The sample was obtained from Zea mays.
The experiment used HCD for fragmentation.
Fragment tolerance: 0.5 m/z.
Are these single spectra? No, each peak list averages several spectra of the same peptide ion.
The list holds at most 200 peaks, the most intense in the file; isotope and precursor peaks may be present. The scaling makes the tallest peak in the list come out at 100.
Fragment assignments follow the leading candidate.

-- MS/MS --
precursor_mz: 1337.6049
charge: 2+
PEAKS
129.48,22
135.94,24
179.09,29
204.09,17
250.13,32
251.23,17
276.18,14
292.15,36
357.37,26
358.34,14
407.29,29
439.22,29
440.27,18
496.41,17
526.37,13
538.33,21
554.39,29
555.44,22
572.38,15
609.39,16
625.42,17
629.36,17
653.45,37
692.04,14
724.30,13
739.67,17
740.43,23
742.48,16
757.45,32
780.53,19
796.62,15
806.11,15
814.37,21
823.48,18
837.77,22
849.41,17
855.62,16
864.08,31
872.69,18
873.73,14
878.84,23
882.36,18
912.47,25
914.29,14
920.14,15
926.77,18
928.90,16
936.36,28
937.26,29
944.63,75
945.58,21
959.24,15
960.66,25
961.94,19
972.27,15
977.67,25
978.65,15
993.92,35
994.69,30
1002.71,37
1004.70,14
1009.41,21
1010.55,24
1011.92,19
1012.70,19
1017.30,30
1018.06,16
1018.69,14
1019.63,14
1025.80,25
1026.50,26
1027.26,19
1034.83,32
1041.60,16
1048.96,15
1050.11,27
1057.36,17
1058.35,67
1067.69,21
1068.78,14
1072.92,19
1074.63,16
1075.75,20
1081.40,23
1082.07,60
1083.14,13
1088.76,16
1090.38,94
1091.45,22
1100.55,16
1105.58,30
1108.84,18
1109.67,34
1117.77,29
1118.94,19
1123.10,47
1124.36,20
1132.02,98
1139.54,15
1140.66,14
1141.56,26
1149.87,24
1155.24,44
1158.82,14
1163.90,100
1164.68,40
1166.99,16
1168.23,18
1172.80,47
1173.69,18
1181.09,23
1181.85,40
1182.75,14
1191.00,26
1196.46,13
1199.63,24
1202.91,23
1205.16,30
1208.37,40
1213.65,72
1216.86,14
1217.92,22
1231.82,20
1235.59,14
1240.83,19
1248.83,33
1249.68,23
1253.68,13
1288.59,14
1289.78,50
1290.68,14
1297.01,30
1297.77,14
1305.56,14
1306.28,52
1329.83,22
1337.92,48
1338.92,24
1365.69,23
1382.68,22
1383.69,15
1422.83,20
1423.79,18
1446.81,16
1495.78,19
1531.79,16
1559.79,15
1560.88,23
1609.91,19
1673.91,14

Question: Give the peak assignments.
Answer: y1 +C[Carbamidomethyl] = 179.09 | y2 +A = 250.13 | y4 +FV = 496.41 | y11 = 1365.69 | y12 +G = 1422.83 | b3 +KID = 357.37 | b5 +TN = 572.38 | b6 +G = 629.36 | b7 +Q = 757.45 | b8 +G = 814.37 | b10 +YQ = 1105.58 | b13 +M[Oxidation]GH = 1446.81 | b14 +L = 1559.79 | b15 +N = 1673.91 | b17²⁺ +VD = 944.63 | b22²⁺ = 1248.83 | b5-H2O = 554.39 | b7-NH3 = 740.43 | b11-NH3 = 1235.59 | imm. Y = 135.94 | y12 iso1 = 1423.79

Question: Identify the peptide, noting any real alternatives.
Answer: KIDTNGQGYQM[Oxidation]GHLNVDYQFVAC[Carbamidomethyl] - 99%

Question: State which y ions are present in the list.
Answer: y1, y2, y4, y11 and y12.